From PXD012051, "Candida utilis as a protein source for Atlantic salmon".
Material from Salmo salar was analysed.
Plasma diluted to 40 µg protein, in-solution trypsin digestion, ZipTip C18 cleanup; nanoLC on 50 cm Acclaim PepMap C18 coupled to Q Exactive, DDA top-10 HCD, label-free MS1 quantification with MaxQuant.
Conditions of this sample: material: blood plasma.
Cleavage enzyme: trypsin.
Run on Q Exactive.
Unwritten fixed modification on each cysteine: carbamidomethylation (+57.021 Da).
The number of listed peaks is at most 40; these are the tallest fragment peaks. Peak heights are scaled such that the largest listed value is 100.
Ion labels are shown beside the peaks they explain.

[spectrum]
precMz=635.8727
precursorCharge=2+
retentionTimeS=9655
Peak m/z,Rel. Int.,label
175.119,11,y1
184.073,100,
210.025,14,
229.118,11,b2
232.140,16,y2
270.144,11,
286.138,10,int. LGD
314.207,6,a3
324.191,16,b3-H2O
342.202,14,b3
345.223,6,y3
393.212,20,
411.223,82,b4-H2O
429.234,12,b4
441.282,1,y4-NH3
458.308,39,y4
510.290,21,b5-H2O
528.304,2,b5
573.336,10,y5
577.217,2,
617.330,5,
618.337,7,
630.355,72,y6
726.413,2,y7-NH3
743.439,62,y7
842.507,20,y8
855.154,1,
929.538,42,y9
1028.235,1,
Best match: [Formyl]-ISLSVLGDILGR, strong
Modifications: formylation on the N-terminus
Formula: C56H99N15O18
Calculated monoisotopic mass: 1269.7293 Da
Mass error: +1.3 ppm
Matched intensity: 74%
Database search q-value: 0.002
Residues whose order the peaks leave open: I1-S2